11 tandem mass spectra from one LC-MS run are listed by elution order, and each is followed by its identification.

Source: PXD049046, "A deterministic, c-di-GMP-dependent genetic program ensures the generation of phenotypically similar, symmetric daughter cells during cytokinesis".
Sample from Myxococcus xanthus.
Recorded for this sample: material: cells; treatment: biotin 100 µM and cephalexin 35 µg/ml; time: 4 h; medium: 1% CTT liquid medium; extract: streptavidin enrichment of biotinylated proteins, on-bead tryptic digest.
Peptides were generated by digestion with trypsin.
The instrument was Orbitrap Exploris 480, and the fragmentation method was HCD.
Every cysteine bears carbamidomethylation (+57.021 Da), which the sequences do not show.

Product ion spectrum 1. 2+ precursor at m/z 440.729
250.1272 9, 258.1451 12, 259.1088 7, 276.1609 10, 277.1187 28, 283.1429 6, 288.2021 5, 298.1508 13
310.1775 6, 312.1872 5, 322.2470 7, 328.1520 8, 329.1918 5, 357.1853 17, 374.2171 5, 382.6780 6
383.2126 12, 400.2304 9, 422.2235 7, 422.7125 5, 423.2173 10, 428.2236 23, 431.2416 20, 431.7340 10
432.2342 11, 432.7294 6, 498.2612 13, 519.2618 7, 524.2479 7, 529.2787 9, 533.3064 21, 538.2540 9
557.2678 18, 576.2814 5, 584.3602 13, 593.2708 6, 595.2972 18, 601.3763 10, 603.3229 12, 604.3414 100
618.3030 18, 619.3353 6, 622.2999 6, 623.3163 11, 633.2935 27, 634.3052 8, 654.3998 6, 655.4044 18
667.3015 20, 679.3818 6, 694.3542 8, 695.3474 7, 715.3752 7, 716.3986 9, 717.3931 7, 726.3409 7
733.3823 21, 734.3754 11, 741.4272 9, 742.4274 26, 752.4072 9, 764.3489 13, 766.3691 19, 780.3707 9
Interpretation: FEAGTVTR
Certainty: probable, 90%
Alternatives: none found
Matched peaks:
m/z 258.15: internal GTV
m/z 259.11: b2-H2O
m/z 277.12: b2
m/z 533.31: y5
m/z 604.34: y6
m/z 715.38: y7-H2O
m/z 733.38: y7

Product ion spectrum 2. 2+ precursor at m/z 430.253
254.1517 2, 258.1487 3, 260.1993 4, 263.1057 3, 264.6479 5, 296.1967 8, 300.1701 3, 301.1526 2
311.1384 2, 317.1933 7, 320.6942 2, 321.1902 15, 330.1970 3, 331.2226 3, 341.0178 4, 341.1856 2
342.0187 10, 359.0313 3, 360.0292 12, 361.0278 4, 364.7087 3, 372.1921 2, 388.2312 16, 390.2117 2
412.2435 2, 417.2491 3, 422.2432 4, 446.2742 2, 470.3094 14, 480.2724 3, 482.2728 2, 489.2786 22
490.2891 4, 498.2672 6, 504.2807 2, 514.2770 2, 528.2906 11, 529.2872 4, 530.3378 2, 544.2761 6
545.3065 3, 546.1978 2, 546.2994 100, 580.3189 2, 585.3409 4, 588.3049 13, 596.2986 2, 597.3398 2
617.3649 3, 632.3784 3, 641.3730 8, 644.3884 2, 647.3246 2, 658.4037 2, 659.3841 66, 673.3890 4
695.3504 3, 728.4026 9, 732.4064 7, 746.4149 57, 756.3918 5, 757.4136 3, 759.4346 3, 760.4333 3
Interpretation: LSLGTAAAR
Certainty: confident, 99%
Alternatives: none found
Matched peaks:
m/z 264.65: y6-H2O^2
m/z 296.20: b3-H2O
m/z 300.17: y3-NH3
m/z 301.15: internal GTAA
m/z 317.19: y3
m/z 321.19: y7-H2O^2
m/z 330.20: y7^2
m/z 364.71: y8-H2O^2
m/z 388.23: y4
m/z 489.28: y5
m/z 528.29: y6-H2O
m/z 546.30: y6
m/z 641.37: y7-H2O
m/z 659.38: y7
m/z 728.40: y8-H2O
m/z 746.41: y8

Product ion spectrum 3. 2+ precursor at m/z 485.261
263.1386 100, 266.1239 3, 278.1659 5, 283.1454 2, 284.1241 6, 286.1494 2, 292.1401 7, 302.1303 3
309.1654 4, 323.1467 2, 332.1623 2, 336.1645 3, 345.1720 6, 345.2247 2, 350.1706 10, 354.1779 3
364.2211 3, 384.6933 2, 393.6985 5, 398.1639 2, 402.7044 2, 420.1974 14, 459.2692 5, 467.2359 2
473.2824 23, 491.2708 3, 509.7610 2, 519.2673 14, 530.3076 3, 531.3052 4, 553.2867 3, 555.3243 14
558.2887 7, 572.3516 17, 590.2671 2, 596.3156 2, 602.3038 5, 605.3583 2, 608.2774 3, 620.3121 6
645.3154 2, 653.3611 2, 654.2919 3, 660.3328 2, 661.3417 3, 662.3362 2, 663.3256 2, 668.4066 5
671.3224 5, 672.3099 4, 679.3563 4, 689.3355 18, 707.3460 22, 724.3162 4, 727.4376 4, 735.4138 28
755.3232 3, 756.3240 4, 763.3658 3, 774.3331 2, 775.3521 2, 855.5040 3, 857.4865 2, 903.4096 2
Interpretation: AYYVGLQR
Certainty: probable, 90%
Alternatives: none found
Matched peaks:
m/z 278.17: y5-NH3^2
m/z 286.15: y2-NH3
m/z 398.16: b3
m/z 473.28: y4
m/z 555.32: y5-NH3
m/z 572.35: y5
m/z 735.41: y6

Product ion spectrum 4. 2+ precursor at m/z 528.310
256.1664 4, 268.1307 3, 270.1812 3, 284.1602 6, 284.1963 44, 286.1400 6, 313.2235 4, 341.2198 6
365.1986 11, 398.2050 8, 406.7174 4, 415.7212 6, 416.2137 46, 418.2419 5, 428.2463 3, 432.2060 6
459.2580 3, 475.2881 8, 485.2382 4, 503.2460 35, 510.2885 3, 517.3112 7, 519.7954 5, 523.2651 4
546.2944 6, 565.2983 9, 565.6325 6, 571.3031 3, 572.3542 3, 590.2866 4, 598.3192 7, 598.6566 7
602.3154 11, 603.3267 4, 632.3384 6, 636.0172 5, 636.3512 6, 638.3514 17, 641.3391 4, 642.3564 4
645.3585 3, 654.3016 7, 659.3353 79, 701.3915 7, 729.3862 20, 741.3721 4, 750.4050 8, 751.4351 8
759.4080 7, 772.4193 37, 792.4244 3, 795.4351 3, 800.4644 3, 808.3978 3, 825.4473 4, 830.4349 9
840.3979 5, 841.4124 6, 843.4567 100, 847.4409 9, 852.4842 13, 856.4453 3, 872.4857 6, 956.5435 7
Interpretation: VIALGVSPDGK
Certainty: confident, 99%
Alternatives: none found
Matched peaks:
m/z 270.18: internal LGV
m/z 284.16: internal VSP
m/z 284.20: b3
m/z 341.22: internal ALGV
m/z 398.21: y4-H2O
m/z 416.21: y4
m/z 485.24: y5-H2O
m/z 503.25: y5
m/z 519.80: precursor-NH3^2
m/z 602.32: y6
m/z 659.34: y7
m/z 772.42: y8
m/z 825.45: y9-H2O
m/z 843.46: y9
m/z 852.48: b9
m/z 956.54: y10

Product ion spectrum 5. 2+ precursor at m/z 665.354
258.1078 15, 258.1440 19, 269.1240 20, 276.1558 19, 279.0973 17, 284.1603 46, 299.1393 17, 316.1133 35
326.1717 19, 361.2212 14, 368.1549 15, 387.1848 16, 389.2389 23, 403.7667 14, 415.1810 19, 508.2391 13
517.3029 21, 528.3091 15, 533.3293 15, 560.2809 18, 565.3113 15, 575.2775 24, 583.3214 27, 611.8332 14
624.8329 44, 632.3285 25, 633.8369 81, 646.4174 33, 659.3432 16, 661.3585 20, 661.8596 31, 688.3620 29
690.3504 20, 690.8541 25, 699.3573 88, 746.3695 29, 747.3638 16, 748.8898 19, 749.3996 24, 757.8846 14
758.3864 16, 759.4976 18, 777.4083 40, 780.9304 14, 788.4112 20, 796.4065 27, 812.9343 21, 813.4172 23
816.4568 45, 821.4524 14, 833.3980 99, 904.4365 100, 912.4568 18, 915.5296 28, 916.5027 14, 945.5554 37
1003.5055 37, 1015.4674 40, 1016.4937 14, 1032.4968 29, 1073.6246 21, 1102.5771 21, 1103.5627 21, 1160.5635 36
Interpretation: AEDVVKLAEEAR
Certainty: probable, 90%
Alternatives: none found
Matched peaks:
m/z 316.11: b3
m/z 387.18: a4
m/z 415.18: b4
m/z 565.31: y10^2
m/z 575.28: y5
m/z 688.36: y6
m/z 816.46: y7
m/z 915.53: y8
Likely also present: KVKPGNPLDTDTMVGAQASNDQLEK (4+), giving y2 276.16, y3 389.24, y5 632.33, y6 746.37, y7 833.40, y8 904.44, y9 1032.50

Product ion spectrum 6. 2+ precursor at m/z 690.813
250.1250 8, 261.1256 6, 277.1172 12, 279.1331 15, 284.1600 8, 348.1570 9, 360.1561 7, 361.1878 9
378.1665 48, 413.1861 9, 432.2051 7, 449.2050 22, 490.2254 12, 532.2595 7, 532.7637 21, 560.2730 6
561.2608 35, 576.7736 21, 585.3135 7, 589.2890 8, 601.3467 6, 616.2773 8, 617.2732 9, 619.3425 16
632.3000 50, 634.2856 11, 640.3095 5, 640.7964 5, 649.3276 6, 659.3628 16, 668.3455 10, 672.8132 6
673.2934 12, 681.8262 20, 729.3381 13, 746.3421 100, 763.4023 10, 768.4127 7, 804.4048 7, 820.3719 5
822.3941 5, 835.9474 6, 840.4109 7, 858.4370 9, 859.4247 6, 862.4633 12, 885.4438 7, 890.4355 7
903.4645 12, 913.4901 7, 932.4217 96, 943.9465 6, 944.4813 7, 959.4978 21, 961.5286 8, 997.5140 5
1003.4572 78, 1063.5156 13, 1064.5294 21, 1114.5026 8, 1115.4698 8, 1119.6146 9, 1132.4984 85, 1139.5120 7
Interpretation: TFEAWNAAEDAR
Certainty: confident, 99%
Alternatives: none found
Matched peaks:
m/z 277.12: internal FE
m/z 348.16: internal FEA
m/z 360.16: b3-H2O
m/z 361.19: y3
m/z 378.17: b3
m/z 449.21: b4
m/z 490.23: y4
m/z 561.26: y5
m/z 617.27: b5-H2O
m/z 632.30: y6
m/z 746.34: y7
m/z 820.37: b7
m/z 932.42: y8
m/z 1003.46: y9
m/z 1114.50: y10-H2O
m/z 1115.47: y10-NH3
m/z 1132.50: y10

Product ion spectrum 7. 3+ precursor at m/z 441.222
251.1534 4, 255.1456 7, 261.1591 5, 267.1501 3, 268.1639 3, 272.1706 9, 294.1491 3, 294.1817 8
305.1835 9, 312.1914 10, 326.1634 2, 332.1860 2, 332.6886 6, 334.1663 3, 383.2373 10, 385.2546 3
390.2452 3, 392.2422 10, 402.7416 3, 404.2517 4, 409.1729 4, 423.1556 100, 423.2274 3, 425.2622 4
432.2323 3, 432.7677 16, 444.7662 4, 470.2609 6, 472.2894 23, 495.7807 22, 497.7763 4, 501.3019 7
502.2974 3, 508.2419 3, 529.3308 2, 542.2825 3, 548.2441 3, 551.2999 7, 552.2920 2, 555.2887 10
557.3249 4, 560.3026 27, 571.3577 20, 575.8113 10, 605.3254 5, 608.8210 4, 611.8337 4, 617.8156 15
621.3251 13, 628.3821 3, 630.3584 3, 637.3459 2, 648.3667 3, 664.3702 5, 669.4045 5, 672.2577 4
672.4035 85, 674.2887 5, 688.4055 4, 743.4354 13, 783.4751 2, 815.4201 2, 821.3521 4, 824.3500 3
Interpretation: SDEWRFPVGTK
Certainty: confident, 99%
Alternatives: none found
Matched peaks:
m/z 251.15: y5^2
m/z 305.18: y3
m/z 402.74: y7^2
m/z 404.25: y4
m/z 495.78: y8^2
m/z 501.30: y5
m/z 551.30: y9-H2O^2
m/z 560.30: y9^2
m/z 608.82: y10-H2O^2
m/z 617.82: y10^2
m/z 630.36: y6-H2O
m/z 648.37: y6
m/z 674.29: b5
m/z 821.35: b6

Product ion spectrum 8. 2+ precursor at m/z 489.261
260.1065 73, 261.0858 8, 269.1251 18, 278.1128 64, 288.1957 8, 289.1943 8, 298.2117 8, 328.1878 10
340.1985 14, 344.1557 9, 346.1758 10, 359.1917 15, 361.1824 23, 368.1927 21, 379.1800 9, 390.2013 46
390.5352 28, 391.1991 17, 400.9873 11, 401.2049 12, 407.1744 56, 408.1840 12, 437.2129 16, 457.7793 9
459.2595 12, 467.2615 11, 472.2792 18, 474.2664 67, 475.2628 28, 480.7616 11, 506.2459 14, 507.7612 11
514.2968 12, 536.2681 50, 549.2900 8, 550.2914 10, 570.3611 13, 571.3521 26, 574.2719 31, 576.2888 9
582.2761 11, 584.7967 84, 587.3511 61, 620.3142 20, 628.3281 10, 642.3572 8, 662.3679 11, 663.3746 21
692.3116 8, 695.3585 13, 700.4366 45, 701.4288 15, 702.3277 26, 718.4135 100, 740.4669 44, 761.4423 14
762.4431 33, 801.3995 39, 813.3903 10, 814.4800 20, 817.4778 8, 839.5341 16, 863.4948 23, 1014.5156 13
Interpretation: CVFVIDPK
Certainty: confident, 99%
Alternatives: none found
Matched peaks:
m/z 260.11: b2
m/z 328.19: internal VID
m/z 359.19: y3
m/z 379.18: a3
m/z 407.17: b3
m/z 472.28: y4
m/z 506.25: b4
m/z 571.35: y5
m/z 718.41: y6
m/z 813.39: b7-H2O
m/z 817.48: y7
Likely also present: LLAPGGGVVQHFDR (3+), giving b3 298.21, y3 437.21, y4 574.27, y5 702.33, y6 801.40, y9 1014.52

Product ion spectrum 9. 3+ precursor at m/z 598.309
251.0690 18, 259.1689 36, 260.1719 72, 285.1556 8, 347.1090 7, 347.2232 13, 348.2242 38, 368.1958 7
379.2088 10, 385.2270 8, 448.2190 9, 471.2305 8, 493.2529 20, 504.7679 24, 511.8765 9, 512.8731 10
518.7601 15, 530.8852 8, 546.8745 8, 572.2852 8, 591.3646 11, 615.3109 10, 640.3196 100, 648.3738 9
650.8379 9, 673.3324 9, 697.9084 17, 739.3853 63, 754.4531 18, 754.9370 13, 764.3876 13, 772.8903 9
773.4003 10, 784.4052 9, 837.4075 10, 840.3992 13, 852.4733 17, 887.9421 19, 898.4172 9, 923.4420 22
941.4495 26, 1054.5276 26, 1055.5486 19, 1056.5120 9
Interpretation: KGAQPDWGTLVFNFGR
Certainty: probable, 90%
Alternatives: none found
Matched peaks:
m/z 368.20: b4-NH3
m/z 379.21: y3
m/z 471.23: b9^2
m/z 493.25: y4
m/z 518.76: b10-H2O^2
m/z 640.32: y5
m/z 650.84: b12^2
m/z 739.39: y6
m/z 772.89: b14-NH3^2
m/z 840.40: b8
m/z 852.47: y7
m/z 923.44: b9-H2O
m/z 941.45: b9
m/z 1054.53: b10

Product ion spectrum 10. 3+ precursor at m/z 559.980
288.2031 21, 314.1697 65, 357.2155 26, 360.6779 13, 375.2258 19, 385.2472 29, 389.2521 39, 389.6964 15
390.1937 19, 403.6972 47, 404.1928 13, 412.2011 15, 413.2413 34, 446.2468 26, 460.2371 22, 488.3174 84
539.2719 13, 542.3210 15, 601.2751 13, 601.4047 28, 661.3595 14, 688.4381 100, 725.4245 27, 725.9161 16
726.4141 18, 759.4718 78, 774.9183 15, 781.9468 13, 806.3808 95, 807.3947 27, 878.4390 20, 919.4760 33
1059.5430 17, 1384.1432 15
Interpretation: SPGAHLNELASLVTIR
Certainty: probable, 90%
Alternatives: none found
Matched peaks:
m/z 288.20: y2
m/z 314.17: internal ELA
m/z 385.25: internal LASL
m/z 389.25: y3
m/z 403.70: b8^2
m/z 460.24: b9^2
m/z 488.32: y4
m/z 539.27: b11^2
m/z 601.40: y5
m/z 688.44: y6
m/z 759.47: y7
m/z 806.38: b8
m/z 919.48: b9

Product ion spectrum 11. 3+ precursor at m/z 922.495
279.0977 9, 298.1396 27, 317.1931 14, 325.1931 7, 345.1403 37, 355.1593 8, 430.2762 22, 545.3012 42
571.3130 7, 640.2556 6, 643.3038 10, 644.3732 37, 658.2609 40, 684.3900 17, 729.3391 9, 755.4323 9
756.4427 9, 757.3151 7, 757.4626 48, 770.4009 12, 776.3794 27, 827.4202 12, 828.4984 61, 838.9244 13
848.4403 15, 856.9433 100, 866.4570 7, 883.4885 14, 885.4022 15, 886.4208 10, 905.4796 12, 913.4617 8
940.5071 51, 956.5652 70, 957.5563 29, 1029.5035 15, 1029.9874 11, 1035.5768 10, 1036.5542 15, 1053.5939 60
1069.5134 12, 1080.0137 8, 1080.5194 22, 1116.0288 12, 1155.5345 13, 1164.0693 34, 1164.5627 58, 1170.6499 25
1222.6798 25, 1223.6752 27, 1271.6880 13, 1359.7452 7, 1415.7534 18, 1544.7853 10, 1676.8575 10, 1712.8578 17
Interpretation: LITDLQAQGIPAEGSTDVQALVDLAAR
Certainty: confident, 99%
Alternatives: none found
Matched peaks:
m/z 298.14: internal PAE
m/z 317.19: y3
m/z 345.14: internal AEGS
m/z 355.16: internal PAEG
m/z 430.28: y4
m/z 545.30: y5
m/z 644.37: y6
m/z 684.39: b6
m/z 755.43: b7
m/z 757.46: y7
m/z 828.50: y8
m/z 848.44: y17-NH3^2
m/z 856.94: y17^2
m/z 866.46: b8-NH3
m/z 883.49: b8
m/z 940.51: b9
m/z 956.57: y9
m/z 1035.58: b10-H2O
m/z 1036.55: b10-NH3
m/z 1053.59: b10
m/z 1170.65: y11
m/z 1271.69: y12
m/z 1415.75: y14
m/z 1544.79: y15
m/z 1712.86: y17